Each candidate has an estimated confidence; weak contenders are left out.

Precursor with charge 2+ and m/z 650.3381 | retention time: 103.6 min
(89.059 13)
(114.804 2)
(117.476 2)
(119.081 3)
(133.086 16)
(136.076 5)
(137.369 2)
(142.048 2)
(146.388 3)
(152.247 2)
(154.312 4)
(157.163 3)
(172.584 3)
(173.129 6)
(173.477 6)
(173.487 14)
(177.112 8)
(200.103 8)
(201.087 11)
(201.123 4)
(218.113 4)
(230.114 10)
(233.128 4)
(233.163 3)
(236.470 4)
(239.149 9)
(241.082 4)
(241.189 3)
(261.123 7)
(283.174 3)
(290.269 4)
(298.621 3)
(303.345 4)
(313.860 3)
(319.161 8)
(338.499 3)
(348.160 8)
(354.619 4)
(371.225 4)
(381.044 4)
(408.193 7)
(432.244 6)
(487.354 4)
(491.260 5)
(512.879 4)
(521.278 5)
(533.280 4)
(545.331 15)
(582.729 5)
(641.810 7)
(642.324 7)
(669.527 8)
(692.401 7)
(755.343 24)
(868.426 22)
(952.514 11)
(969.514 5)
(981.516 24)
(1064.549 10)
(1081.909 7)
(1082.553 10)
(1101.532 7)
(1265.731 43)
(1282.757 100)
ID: SLM[Oxidation]PYFLLTQA, probability 99%
Modifications: oxidation on M3
Precursor error: +2.8 ppm
Cleavages seen: 7 of 10
Organism: Homo sapiens
Measured neutral mass: 1298.662 Da
Residues whose order the peaks leave open: S1-L2, P4-Y5, Q10-A11
Assignments:
(89.059 13) <?>
(114.804 2) <?>
(117.476 2) <?>
(119.081 3) <?>
(133.086 16) <?>
(136.076 5) <Imm-Y>
(137.369 2) <?>
(142.048 2) <?>
(146.388 3) <?>
(152.247 2) <?>
(154.312 4) <?>
(157.163 3) <?>
(172.584 3) <?>
(173.129 6) <a2>
(173.477 6) <?>
(173.487 14) <?>
(177.112 8) <?>
(200.103 8) <y2-H2O>
(201.087 11) <y2-NH3>
(201.123 4) <b2>
(218.113 4) <y2>
(230.114 10) <?>
(233.128 4) <?>
(233.163 3) <?>
(236.470 4) <?>
(239.149 9) <?>
(241.082 4) <?>
(241.189 3) <?>
(261.123 7) <?>
(283.174 3) <?>
(290.269 4) <?>
(298.621 3) <?>
(303.345 4) <?>
(313.860 3) <?>
(319.161 8) <y3>
(338.499 3) <?>
(348.160 8) <b3>
(354.619 4) <?>
(371.225 4) <?>
(381.044 4) <?>
(408.193 7) <internal PYF>
(432.244 6) <y4>
(487.354 4) <?>
(491.260 5) <?>
(512.879 4) <?>
(521.278 5) <internal PYFL>
(533.280 4) <?>
(545.331 15) <y5>
(582.729 5) <?>
(641.810 7) <?>
(642.324 7) <?>
(669.527 8) <?>
(692.401 7) <y6>
(755.343 24) <b6>
(868.426 22) <b7>
(952.514 11) <y8>
(969.514 5) <?>
(981.516 24) <b8>
(1064.549 10) <b9-H2O>
(1081.909 7) <?>
(1082.553 10) <b9>
(1101.532 7) <?>
(1265.731 43) <?>
(1282.757 100) <?>

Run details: The sample material stems from Homo sapiens. Conditions of this sample: run type: fraction series; strain: SK-N-MC expressing HLA-A*02:01; material: cells; health: Ewing sarcoma; treatment: untreated; extract: HLA class I peptides (bb7.2 immunoprecipitation); fraction: 7. Note that the peptides were measured with no protease digestion. Mass spectrometer used: Orbitrap Fusion.